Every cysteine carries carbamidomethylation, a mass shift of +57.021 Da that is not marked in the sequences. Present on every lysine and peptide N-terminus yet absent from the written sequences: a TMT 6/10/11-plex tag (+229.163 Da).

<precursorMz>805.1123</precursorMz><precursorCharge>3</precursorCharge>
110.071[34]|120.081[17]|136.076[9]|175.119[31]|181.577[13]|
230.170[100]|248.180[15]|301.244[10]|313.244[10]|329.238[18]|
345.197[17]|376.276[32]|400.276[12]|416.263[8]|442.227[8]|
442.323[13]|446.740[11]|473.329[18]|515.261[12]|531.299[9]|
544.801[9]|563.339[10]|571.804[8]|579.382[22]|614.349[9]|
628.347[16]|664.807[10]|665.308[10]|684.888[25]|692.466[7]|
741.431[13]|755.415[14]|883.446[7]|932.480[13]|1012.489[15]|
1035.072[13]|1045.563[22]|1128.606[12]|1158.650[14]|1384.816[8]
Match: DAAGERAELLLLQSTAEQLR
Confidence: good, 90%
Close rivals: n/a
Modified residues: only the fixed ones
Elemental formula: C100[13C]4H178N29[15N]O35
Precursor mass error: -1.0 ppm
Protein's organism: Mus musculus
Observed mass: 2412.315 Da
Ions assigned:
110.071[34] [n/a]|120.081[17] [n/a]|136.076[9] [n/a]|175.119[31] [y1+]|181.577[13] [n/a]|
230.170[100] [cleaved tag]|248.180[15] [n/a]|301.244[10] [n/a]|313.244[10] [n/a]|329.238[18] [n/a]|
345.197[17] [b1+]|376.276[32] [n/a]|400.276[12] [n/a]|416.263[8] [y3+]|442.227[8] [b7-NH3++]|
442.323[13] [n/a]|446.740[11] [n/a]|473.329[18] [n/a]|515.261[12] [b8++]|531.299[9] [n/a]|
544.801[9] [n/a]|563.339[10] [n/a]|571.804[8] [b9++]|579.382[22] [n/a]|614.349[9] [n/a]|
628.347[16] [b10++]|664.807[10] [n/a]|665.308[10] [n/a]|684.888[25] [b11++]|692.466[7] [n/a]|
741.431[13] [b12++]|755.415[14] [n/a]|883.446[7] [b7-NH3+]|932.480[13] [y8+]|1012.489[15] [b8-NH3+]|
1035.072[13] [y19++]|1045.563[22] [y9+]|1128.606[12] [n/a]|1158.650[14] [y10+]|1384.816[8] [y12+]

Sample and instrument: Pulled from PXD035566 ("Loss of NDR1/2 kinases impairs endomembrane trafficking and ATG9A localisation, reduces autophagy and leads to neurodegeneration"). The sample was sourced from Mus musculus. The sample: strain: C57BL/6J background; material: hippocampus; time: postnatal day 20; extract: total proteome (phospho-enrichment flow-through), high-pH reversed-phase fraction; tmt mix: 5 control and 5 Ndr1/2 double knockout hippocampi; fraction: high-pH fraction 4. Enzyme: trypsin. Instrument used: Orbitrap Eclipse. Fragmentation used: HCD.